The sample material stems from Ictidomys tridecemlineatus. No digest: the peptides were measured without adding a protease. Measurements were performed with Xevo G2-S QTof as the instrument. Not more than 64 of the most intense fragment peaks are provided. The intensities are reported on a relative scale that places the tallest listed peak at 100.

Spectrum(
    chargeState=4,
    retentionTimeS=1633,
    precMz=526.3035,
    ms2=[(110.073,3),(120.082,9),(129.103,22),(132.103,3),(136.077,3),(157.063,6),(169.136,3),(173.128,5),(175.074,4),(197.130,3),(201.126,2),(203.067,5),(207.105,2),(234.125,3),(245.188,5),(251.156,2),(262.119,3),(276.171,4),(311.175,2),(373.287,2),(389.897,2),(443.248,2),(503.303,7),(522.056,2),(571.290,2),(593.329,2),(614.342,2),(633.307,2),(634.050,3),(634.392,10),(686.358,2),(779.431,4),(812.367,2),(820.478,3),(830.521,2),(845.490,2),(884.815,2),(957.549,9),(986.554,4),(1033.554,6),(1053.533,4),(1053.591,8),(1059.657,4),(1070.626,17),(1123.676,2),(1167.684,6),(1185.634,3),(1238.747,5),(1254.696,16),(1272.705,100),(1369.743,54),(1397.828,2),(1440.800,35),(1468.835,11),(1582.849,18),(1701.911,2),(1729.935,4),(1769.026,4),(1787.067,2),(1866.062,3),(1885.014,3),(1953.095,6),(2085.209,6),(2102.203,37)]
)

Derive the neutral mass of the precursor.
The calculation (m/z − 1.00728) × 4 returns 2101.185 Da.

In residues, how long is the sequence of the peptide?
The peptide is 18 residues long.

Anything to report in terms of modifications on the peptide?
No, there is none to report.

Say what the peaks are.
132.103 (y1 +L), 245.188 (y2 +L), 373.287 (y3 +K), 634.392 (y5 +NF), 830.521 (y7 +PV), 1787.067 (y15), 634.050 (y16(3+) +L), 203.067 (b2 +SD), 1272.705 (b11), 1369.743 (b12 +P), 1468.835 (b13 +V), 1582.849 (b14 +N), 1729.935 (b15 +F), 1769.026 (y15-H2O), 1254.696 (b11-H2O), 1953.095 (b17-H2O), 175.074 (a2), 522.056 (prec-NH3(4+)), 2102.203 (prec), 169.136 (internal PV-CO), 197.130 (internal PV), 234.125 (internal NF-CO), 262.119 (internal NF), 276.171 (internal FK), 311.175 (internal PVN), 503.303 (internal NFKL), 110.073 (imm(H)), 120.082 (imm(F))

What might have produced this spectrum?
#1 SDLHAHKLRVDPVNFKLL (confidence 99%)

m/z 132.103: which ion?
At m/z 132.103 the ion is y1, which denotes the last residue (L), charge 1+.

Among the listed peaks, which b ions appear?
b2, b11, b12, b13, b14 and b15.